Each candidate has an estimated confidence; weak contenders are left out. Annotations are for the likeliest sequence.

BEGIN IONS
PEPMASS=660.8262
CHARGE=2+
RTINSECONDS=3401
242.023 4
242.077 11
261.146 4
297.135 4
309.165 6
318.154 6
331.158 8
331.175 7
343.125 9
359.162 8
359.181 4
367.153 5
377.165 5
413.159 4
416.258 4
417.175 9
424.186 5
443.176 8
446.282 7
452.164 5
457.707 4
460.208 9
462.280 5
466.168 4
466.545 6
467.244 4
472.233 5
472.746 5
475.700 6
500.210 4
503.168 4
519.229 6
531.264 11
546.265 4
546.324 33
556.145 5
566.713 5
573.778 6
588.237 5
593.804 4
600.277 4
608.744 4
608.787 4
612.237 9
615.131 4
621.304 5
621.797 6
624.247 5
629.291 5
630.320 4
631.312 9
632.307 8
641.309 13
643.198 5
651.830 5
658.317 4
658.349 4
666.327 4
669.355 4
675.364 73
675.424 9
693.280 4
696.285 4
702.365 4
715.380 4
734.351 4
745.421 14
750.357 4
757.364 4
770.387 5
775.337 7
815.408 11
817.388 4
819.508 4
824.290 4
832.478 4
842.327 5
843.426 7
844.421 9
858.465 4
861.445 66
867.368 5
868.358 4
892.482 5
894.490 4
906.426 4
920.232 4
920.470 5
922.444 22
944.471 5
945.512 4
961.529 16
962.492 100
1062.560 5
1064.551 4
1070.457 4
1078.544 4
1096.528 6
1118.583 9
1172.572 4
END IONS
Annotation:
m/z 242.077: b3-H2O
m/z 331.158: a4
m/z 359.162: b4
m/z 417.175: int. TWE
m/z 460.208: b5
m/z 472.746: y8-H2O++
m/z 546.324: y5
m/z 651.830: parent-H2O++
m/z 658.349: y6-NH3
m/z 675.364: y6
m/z 775.337: b7
m/z 843.426: y7-H2O
m/z 844.421: y7-NH3
m/z 861.445: y7
m/z 944.471: y8-H2O
m/z 962.492: y8
m/z 1118.583: y10
Match: DSGVTWETLQGK (0.90)
Monoisotopic mass: 1319.6357 Da; Matched intensity: 44%; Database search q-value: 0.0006; Protein match: Serotransferrin (tfa, A0A8D0AFZ3); Residues: 442-453; Order taken from the database: D1-S2, G3-V4, T8-K12

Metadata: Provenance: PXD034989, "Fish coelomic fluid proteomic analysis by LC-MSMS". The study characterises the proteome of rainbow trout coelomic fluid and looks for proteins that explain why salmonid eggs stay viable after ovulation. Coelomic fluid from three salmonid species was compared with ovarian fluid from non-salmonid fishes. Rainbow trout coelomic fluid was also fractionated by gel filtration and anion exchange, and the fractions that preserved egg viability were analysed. Digest: trypsin. Instrument: timsTOF Pro.